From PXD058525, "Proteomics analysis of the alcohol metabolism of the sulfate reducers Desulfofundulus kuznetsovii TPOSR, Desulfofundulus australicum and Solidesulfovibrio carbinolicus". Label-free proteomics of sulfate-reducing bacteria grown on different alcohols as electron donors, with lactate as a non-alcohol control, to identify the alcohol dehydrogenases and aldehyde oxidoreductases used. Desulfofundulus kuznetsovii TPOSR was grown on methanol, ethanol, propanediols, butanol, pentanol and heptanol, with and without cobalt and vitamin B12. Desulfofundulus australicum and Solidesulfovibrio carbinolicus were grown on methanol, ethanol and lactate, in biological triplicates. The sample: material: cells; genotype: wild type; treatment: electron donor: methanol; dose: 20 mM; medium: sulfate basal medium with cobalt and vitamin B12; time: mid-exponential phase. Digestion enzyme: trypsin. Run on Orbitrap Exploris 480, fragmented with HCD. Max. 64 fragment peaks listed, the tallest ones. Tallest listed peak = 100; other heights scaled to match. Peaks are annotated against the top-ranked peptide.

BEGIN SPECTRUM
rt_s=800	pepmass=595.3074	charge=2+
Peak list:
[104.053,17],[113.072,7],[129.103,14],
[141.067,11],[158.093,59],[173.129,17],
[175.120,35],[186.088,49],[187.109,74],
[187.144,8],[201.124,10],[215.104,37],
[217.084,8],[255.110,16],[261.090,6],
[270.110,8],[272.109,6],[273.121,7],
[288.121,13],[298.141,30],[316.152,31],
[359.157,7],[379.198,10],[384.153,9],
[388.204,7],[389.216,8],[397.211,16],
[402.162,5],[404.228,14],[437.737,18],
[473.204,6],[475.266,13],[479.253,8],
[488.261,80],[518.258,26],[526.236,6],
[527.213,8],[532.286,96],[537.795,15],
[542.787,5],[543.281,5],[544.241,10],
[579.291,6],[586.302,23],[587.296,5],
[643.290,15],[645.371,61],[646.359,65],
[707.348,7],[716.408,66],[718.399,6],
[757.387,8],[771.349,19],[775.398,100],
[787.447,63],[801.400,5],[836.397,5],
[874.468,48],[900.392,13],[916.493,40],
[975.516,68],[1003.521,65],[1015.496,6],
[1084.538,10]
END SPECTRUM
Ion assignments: {"y1-17": 158.093, "int VT-28": 173.129, "y1": 175.120, "a2": 187.109, "int VT": 201.124, "b2": 215.104, "y2-17": 273.121, "b3-18": 298.141, "b3": 316.152, "y6-18^2": 379.198, "y6^2": 388.204, "y3": 389.216, "b4-18": 397.211, "y7^2": 437.737, "y8-18^2": 479.253, "y8^2": 488.261, "y4": 518.258, "y9^2": 537.795, "prec-18^2": 586.302, "y5": 646.359, "y6-18": 757.387, "y6": 775.398, "b7": 801.400, "y7": 874.468, "y8": 975.516, "b9": 1015.496}
Leading candidate: DVTVEKEVDR
Probability: 99%
Alternatives: n/a
Modifications: none
Formula: C49H84N14O20
Error: +1.4 ppm
Share of listed intensity explained: 53%
Cleavages seen: 8 of 9
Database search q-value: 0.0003
Source protein: histidine kinase (C3Y92_19080, A0A4P6I595)
Residues: 355-364
Measured neutral mass: 1188.600 Da